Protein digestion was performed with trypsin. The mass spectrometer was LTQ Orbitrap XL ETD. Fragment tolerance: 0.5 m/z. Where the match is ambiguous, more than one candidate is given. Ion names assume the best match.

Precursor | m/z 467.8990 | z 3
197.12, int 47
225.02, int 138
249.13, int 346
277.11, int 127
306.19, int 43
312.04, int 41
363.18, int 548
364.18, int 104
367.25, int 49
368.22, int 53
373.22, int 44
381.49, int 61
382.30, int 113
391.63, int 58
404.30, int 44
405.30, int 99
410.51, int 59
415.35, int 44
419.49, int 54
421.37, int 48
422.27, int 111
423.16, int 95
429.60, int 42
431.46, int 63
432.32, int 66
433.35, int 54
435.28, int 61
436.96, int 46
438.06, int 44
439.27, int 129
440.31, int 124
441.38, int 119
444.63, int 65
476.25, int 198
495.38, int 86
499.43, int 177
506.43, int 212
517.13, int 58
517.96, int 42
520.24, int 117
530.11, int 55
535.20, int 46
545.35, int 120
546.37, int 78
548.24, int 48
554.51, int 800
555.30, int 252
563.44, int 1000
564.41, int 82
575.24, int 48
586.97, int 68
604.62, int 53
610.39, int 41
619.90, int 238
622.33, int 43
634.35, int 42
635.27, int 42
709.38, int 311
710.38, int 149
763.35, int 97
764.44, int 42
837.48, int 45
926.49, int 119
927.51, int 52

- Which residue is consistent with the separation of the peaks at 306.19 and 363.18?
  The spacing of 56.99 matches glycine (G), whose residue mass is 57.02.

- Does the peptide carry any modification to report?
  No modifications to list.

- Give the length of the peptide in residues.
  It has 11 residues.

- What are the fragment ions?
  306.19 [y2 +MR]; 363.18 [y3 +G]; 476.25 [y4 +L]; 499.43 [y8²⁺]; 563.44 [y9²⁺ +Q]; 619.90 [y10²⁺ +L]; 277.11 [b2 +YL]; 405.30 [b3 +Q]; 520.24 [b4 +D]; 763.35 [b6 +KD]; 382.30 [b6²⁺]; 926.49 [b7 +Y]; 622.33 [y5-NH3]; 554.51 [y9-H2O²⁺]; 249.13 [a2]; 364.18 [y3 iso1]; 764.44 [b6 iso1]; 927.51 [b7 iso1]

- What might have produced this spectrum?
  YLQDKDYLGMR (0.99)

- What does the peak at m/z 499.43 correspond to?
  The peak at m/z 499.43 comes from y8²⁺, that is, the last 8 residues (DKDYLGMR), charge 2+.